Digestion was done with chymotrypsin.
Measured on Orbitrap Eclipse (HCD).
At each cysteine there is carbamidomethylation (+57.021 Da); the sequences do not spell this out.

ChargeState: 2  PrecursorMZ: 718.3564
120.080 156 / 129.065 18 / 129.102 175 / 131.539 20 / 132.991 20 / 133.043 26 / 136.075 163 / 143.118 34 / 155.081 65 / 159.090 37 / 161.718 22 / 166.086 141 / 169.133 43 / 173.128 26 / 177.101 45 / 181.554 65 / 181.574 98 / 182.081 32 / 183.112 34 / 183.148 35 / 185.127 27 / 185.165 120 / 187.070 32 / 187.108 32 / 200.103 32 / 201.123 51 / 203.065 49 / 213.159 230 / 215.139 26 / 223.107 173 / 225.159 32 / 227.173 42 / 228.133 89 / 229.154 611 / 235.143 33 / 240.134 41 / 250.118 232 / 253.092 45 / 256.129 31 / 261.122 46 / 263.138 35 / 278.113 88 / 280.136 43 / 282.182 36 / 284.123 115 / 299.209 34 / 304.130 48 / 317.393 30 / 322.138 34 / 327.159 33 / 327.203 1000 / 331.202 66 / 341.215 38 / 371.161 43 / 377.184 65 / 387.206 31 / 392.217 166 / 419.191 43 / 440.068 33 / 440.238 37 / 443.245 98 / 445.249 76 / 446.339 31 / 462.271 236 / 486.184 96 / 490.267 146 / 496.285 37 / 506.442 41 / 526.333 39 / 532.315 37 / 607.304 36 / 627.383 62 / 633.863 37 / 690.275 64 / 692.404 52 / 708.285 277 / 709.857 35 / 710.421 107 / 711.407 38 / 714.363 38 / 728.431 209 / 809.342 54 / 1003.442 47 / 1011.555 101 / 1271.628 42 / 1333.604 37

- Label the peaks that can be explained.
  immonium F	120.080
y1	166.086
y2	223.107
internal TPG	256.129
b3-NH3	282.182
internal PGE	284.123
b3	299.209
internal PGESD	486.184
b5	526.333
b12^2+	607.304
b6	627.383
y7-H2O	690.275
y7	708.285
p-NH3^2+	709.857
b7-H2O	710.421
b7-NH3	711.407
b7	728.431
y8	809.342
b10	1011.555

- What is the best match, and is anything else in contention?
  KGLNLTTPGESDGF
ID confidence: 0.99

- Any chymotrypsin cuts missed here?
  The sequence shows 2: after L3 and L5.

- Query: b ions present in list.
  b3, b5, b6, b7, b10 and b12.

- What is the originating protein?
  Coronin-7 (CORO7, P57737), residues 491 to 504.

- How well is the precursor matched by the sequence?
  Theoretical m/z = 718.3568, thus error = -0.6 ppm.